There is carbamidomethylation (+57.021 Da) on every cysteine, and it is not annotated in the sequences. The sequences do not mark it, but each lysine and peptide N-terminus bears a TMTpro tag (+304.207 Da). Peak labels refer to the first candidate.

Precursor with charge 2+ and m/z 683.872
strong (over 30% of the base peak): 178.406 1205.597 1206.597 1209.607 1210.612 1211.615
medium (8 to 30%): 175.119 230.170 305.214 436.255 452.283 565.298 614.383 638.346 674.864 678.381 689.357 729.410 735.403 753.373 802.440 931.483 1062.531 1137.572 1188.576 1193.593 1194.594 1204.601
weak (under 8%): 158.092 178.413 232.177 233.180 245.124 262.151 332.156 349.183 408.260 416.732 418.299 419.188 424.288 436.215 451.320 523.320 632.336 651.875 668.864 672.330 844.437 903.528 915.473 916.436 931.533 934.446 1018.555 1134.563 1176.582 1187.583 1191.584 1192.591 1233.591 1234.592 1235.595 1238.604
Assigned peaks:
- 175.119: y1 +R
- 262.151: y2 +S
- 349.183: y3 +S
- 436.215: y4 +S
- 632.336: y6 +PV
- 689.357: y7 +G
- 802.440: y8 +I
- 931.483: y9 +E
- 436.255: b1 +M
- 565.298: b2 +E
- 678.381: b3 +I
- 735.403: b4 +G
- 1018.555: b7 +PVS
- 158.092: y1-NH3
- 245.124: y2-NH3
- 332.156: y3-NH3
- 419.188: y4-NH3
- 672.330: y7-NH3
- 408.260: a1
- 674.864: p-H2O++
- 305.214: intact tag
Call: MEIGPVSSSR (high)
Modifications: only the fixed ones; Chemical formula: C51[13C]7H100N14[15N]2O19S; Bonds covered: 8 of 9; Protein: Elongator complex protein 4 (ELP4, Q96EB1); Location: 170-179; Observed mass: 1365.729 Da

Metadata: Sample species: Homo sapiens. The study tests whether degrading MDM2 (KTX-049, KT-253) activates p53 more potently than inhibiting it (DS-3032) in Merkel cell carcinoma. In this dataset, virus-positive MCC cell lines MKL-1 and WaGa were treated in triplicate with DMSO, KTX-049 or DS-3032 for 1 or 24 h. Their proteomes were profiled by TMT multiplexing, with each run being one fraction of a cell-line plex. Cleavage enzyme: trypsin. The mass spectrometer used was Orbitrap Fusion Lumos, with HCD as the fragmentation method.